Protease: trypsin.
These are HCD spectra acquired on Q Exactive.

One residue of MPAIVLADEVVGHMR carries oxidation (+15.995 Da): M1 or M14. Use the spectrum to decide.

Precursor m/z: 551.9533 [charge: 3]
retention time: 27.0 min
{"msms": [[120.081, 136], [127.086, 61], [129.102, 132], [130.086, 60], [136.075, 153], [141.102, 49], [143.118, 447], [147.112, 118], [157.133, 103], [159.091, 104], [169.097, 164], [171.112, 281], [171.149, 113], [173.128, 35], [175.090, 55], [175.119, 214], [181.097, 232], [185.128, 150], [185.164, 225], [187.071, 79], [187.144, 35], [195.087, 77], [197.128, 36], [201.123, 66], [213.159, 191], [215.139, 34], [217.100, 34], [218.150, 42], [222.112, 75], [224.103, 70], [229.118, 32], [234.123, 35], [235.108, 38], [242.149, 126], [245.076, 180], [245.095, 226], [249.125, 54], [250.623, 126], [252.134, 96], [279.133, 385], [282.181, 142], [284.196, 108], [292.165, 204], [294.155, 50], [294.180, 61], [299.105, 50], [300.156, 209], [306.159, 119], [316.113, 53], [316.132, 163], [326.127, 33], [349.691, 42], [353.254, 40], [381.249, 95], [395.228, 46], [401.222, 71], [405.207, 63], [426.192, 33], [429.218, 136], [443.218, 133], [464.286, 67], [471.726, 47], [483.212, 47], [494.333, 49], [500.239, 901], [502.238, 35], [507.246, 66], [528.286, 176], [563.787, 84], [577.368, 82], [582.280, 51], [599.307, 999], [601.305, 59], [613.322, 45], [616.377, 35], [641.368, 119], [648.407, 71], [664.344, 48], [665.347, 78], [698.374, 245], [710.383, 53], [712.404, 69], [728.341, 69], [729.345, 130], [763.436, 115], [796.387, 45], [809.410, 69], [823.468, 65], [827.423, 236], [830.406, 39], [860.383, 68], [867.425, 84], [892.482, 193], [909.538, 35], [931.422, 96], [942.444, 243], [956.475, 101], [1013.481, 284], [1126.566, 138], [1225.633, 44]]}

Agreement with y4 at 500.239, y5 at 599.307 and y9 at 1013.481 is found for M1 but not for M14. M1 carries the modification: M[Oxidation]PAIVLADEVVGHMR.

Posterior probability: 99%
Marked peaks: 599.307 = y5 | 500.239 = y4 | 1013.481 = y9 | 698.374 = y6 | 942.444 = y8 | 827.423 = precursor++ | 181.097 = b2-CH4SO | 245.095 = b2 | 185.164 = int IV-CO | 175.119 = y1 | 300.156 = y5++ | 892.482 = b9-CH4SO | 213.159 = int IV | 245.076 = int DE | 528.286 = b5 | 169.097 = int PA | 316.132 = b3 | 185.128 = int AI | 282.181 = int PAI | 1126.566 = y10 | 429.218 = b4 | 443.218 = y3 | 250.623 = y4++ | 306.159 = y2 | 641.368 = b6 | 763.436 = b8-CH4SO | 284.196 = int AIV | 157.133 = int AI-CO | 956.475 = b9 | 252.134 = b3-CH4SO | 381.249 = int PAIV | 563.787 = y10++ | 577.368 = b6-CH4SO | 187.071 = int AD | 195.087 = int GH | 222.112 = y3++ | 401.222 = a4 | 648.407 = b7-CH4SO | 712.404 = b7 | 464.286 = b5-CH4SO | 201.123 = int EV-CO | 507.246 = y9++ | 405.207 = y7-H2O++ | 316.113 = int ADE | 582.280 = y5-NH3 | 294.155 = int VGH | 141.102 = int PA-CO | 494.333 = int PAIVL | 471.726 = y8++ | 483.212 = y4-NH3 | 613.322 = y11++ | 1225.633 = y11 | 349.691 = y6++ | 217.100 = a2 | 326.127 = int GHM | 426.192 = y3-NH3 | 229.118 = int EV